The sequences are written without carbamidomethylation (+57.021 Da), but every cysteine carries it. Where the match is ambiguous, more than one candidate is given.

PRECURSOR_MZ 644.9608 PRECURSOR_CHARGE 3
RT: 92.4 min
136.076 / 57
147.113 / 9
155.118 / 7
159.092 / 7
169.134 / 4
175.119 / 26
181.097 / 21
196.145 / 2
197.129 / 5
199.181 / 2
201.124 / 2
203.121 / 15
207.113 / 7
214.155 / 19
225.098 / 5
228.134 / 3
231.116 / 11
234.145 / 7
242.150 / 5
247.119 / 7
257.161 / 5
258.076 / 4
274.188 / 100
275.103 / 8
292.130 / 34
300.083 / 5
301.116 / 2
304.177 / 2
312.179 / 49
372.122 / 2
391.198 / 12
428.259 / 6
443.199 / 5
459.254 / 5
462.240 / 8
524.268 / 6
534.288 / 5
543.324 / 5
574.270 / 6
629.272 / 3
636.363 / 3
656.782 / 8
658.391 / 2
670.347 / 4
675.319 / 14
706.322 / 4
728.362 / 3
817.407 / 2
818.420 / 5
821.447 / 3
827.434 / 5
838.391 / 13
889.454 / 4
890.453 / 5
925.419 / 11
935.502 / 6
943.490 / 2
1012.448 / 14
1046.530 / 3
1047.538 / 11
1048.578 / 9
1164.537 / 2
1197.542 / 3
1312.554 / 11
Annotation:
  175.12 y1
  312.18 y2
  574.27 y4
  675.32 y5
  838.39 y6
  925.42 y7
  1012.45 y8
  1197.54 y10
  1312.55 y11
  656.78 y11^2
  706.32 y12^2
  292.13 b2
  391.20 b3
  275.10 b2-17
  203.12 internal-VM-28
  228.13 internal-QV
  231.12 internal-VM
  301.12 internal-N(+0.98)GQ
  136.08 imm Y
Possible identities: {"YQVMVN(+0.98)GQSSYTFDHR": "fairly confident"}
Calculated monoisotopic mass: 1931.8472 Da; Matched intensity: 47%; Species: Homo sapiens; Precursor neutral mass: 1931.861 Da

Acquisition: The sample under study is from Homo sapiens. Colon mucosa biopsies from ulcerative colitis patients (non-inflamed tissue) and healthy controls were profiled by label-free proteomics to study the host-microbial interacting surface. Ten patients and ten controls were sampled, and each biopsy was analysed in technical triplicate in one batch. Sample conditions: material: colon mucosa biopsy (sigmoid); clinical group: ulcerative colitis (non-inflamed tissue); method: nanoLC C18, Q Exactive Plus, positive DDA, label-free. Digestion: trypsin. MS2 fragmentation method: HCD.